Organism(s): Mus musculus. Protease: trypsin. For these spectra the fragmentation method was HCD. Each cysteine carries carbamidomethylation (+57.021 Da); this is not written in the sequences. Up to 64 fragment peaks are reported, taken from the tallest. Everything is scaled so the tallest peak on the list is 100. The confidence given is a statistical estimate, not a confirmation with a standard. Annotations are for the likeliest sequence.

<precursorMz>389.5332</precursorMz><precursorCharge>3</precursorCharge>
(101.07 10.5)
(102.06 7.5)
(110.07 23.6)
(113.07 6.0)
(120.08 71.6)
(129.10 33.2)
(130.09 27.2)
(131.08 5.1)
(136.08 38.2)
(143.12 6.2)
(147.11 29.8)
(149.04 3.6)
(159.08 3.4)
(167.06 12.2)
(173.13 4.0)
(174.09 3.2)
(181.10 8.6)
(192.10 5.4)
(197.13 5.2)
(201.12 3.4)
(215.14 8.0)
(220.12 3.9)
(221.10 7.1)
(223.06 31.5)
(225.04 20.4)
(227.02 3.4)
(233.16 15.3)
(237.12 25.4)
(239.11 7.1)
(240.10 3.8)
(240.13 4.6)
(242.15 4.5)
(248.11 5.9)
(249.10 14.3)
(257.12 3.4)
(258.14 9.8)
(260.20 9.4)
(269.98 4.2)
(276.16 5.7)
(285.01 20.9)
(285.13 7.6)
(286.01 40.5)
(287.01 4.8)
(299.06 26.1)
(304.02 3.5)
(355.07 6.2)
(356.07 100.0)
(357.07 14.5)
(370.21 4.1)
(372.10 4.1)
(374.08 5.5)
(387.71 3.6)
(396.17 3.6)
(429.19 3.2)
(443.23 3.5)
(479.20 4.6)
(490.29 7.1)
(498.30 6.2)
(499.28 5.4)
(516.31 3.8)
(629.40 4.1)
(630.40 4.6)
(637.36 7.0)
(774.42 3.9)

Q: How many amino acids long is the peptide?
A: Length: 9 residues.

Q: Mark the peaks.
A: y1 +K at 147.11, y2 +E at 276.16, y4 +TL at 490.29, y5 +F at 637.36, y6 +H at 774.42, y6++ at 387.71, y1-H2O at 129.10, y1-NH3 at 130.09, y2-H2O at 258.14, y7-NH3++ at 443.23, a2 at 237.12, int YQH at 429.19, imm(Q) at 101.07, imm(E) at 102.06, imm(H) at 110.07, imm(F) at 120.08, imm(Y) at 136.08

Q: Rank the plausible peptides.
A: TYQHFTLEK - 0.99

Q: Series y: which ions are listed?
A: y1, y2, y4, y5 and y6.

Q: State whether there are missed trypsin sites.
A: The peptide contains none.